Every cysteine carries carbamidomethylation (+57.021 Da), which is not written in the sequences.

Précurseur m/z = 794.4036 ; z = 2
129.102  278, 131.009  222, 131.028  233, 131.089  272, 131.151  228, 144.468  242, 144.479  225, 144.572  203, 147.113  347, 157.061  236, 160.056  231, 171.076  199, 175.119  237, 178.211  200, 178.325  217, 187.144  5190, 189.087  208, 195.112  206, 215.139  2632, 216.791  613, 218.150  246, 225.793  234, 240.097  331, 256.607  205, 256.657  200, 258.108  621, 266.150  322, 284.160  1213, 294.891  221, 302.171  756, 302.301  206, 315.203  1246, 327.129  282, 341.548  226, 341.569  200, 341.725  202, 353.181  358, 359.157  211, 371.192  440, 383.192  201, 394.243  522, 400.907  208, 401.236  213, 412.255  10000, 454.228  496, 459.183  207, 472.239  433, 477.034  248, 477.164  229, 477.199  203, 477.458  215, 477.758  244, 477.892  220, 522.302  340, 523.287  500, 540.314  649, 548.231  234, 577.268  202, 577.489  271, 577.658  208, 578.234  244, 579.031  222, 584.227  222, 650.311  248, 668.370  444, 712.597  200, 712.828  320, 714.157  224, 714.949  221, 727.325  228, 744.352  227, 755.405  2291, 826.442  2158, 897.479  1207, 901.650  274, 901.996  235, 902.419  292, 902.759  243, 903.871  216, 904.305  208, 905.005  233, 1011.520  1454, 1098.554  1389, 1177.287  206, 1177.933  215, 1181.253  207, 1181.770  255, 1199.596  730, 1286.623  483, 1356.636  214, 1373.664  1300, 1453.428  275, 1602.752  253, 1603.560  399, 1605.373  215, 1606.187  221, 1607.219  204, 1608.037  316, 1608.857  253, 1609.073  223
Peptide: TLSSTSNAASQQPPAK
Posterior probability: 99%
Modified residues: none
Molecular formula: C65H110N20O26
Mass error: +1.7 ppm
Residues whose order the peaks leave open: T1-L2
Labelled peaks:
y1-H2O: 129.10
y1: 147.11
internal ST-H2O: 171.08
a2: 187.14
internal ST: 189.09
internal PP: 195.11
b2: 215.14
y2: 218.15
internal PPA: 266.15
b3-H2O: 284.16
b3: 302.17
y3: 315.20
b4-H2O: 371.19
y4-H2O: 394.24
y4: 412.26
b5-H2O: 472.24
y5-NH3: 523.29
y5: 540.31
y6: 668.37
b8-H2O: 744.35
y7: 755.41
y8: 826.44
y9: 897.48
b10-H2O: 902.42
y10: 1011.52
y11: 1098.55
y12: 1199.60
y13: 1286.62
y14-NH3: 1356.64
y14: 1373.66

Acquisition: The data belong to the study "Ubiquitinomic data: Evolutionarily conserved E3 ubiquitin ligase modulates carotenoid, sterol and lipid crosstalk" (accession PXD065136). Taxon: Phaffia rhodozyma. Sample details: strain: CBS 6938; material: cells; time: 12 h culture; extract: K-ε-GG ubiquitin remnant peptide enrichment. Cleavage enzyme: trypsin. MS instrument: Q Exactive HF-X | fragmentation: HCD.